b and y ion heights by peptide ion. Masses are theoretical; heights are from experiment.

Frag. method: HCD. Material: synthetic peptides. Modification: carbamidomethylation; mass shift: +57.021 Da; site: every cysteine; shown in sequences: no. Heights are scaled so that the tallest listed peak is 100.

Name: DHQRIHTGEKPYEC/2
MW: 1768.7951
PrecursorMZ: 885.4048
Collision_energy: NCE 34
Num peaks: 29
179.048 28 y1
253.093 36 b2
308.091 30 y2
381.152 9 b3
444.725 2 b7++
471.154 15 y3
473.236 9 b8++
537.253 27 b4
537.757 17 b9++
568.207 100 y4
601.805 28 b10++
650.337 36 b5
696.302 20 y5
731.863 16 b12++
787.396 37 b6
796.384 26 b13++
825.345 2 y6
827.891 33 y13++
882.366 7 y7
888.443 6 b7
945.465 7 b8
983.414 7 y8
1074.508 31 b9
1120.473 6 y9
1202.603 79 b10
1233.557 2 y10
1389.658 4 y11
1462.719 1 b12
1517.717 2 y12

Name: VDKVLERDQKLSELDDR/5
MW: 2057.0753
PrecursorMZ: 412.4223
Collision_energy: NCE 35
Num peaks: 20
175.119 71 y1
215.103 5 b2
259.632 2 y4++
290.146 100 y2
343.198 12 b3
405.173 76 y3
442.266 11 b4
518.257 19 y4
539.613 3 y13+++
542.293 3 b9++
572.636 3 y14+++
606.341 2 b10++
615.334 1 y15+++
647.299 6 y5
734.332 19 y6
752.374 2 y12++
808.916 3 y13++
847.416 4 y7
858.450 1 y14++
1083.579 1 b9

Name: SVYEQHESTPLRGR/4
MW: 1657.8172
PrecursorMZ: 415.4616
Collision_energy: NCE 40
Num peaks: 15
175.119 100 y1
187.108 16 b2
232.140 18 y2
299.693 17 y5++
350.217 11 y6++
351.525 29 y9+++
393.733 57 y7++
458.254 90 y8++
491.580 3 y12+++
526.783 50 y9++
590.813 20 y10++
598.378 12 y5
655.334 15 y11++
786.458 14 y7
915.501 7 y8

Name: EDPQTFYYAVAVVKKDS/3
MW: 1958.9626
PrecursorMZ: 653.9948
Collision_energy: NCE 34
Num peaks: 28
106.050 4 y1
221.077 8 y2
245.077 29 b2
288.671 7 y5++
338.205 19 y6++
349.172 63 y3
373.724 39 y7++
423.258 22 y8++
458.777 12 y9++
477.267 75 y4
540.308 17 y10++
576.335 72 y5
621.840 19 y11++
675.404 54 y6
695.374 17 y12++
745.898 28 y13++
746.441 100 y7
809.927 7 y14++
845.509 36 y8
858.454 16 y15++
881.368 4 b7
916.546 30 y9
1044.431 1 b8
1079.609 21 y10
1115.468 1 b9
1242.673 12 y11
1389.741 7 y12
1490.789 6 y13

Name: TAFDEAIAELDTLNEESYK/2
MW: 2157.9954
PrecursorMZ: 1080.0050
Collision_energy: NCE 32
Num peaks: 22
147.113 6 y1
173.092 28 b2
310.176 7 y2
320.160 6 b3
397.208 27 y3
435.187 24 b4
526.251 22 y4
564.230 9 b5
635.267 42 b6
655.293 17 y5
748.351 12 b7
769.336 43 y6
819.388 7 b8
882.420 18 y7
948.431 8 b9
983.468 32 y8
1098.495 48 y9
1211.579 40 y10
1340.622 48 y11
1411.659 100 y12
1524.743 32 y13
1595.780 13 y14

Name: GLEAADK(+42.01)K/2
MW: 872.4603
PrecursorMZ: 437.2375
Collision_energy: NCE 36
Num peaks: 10
147.113 11 y1
171.113 45 b2
252.145 4 y4++
300.155 6 b3
317.218 100 y2
432.245 31 y3
503.282 32 y4
557.257 2 b6
574.320 36 y5
703.362 18 y6

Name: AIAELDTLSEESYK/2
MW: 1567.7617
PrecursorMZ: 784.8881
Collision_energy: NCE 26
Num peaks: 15
147.113 44 y1
185.128 78 b2
256.166 44 b3
385.208 67 b4
397.208 11 y3
498.292 11 b5
526.251 11 y4
692.828 22 y12++
742.325 78 y6
855.409 33 y7
956.457 44 y8
1071.484 100 y9
1184.568 67 y10
1313.611 33 y11
1384.648 56 y12